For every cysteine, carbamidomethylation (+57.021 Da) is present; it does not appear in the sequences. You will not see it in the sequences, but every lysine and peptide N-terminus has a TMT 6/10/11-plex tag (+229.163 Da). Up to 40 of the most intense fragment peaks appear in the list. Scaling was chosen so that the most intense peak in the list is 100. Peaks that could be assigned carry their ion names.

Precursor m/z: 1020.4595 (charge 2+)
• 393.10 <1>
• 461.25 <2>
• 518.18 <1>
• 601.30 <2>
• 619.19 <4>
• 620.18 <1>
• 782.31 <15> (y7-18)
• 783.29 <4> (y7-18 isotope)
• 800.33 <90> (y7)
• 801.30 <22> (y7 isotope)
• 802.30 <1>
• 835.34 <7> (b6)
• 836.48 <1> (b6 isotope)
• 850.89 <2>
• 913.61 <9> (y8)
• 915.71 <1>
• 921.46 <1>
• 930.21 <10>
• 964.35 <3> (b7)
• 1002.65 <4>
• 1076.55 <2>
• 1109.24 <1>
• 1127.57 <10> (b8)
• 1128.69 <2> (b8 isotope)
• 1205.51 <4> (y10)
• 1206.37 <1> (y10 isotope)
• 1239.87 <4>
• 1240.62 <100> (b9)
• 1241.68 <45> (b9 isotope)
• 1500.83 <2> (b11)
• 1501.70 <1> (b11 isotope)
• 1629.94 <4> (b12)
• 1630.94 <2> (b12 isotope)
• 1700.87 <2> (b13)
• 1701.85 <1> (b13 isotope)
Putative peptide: DGSCSVEYIPYEAGTY - 90%
Modifications: only the fixed ones; Formula: C87[13C]4H131N18[15N]O32S; Theoretical neutral mass: 2038.9033 Da; Mass error: +0.6 ppm; Matched intensity: 89%; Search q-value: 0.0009; Protein: Filamin-A (FLNA, P21333); Location: 1407-1422; Precursor neutral mass: 2038.904 Da

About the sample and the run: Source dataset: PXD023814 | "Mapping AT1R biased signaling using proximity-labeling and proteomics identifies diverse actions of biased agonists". The biological material was derived from Homo sapiens. Recorded for this sample: material: cells (streptavidin-enriched proximity-labeled proteins); genotype: doxycycline-inducible AT1R-APEX overexpression; extract: biotin-streptavidin enrichment; method: TMT multiplexed labeling, Orbitrap. Proteolysis was carried out with trypsin. Precursor fragmentation: CID. Expect fragment mass errors of up to 0.5 m/z.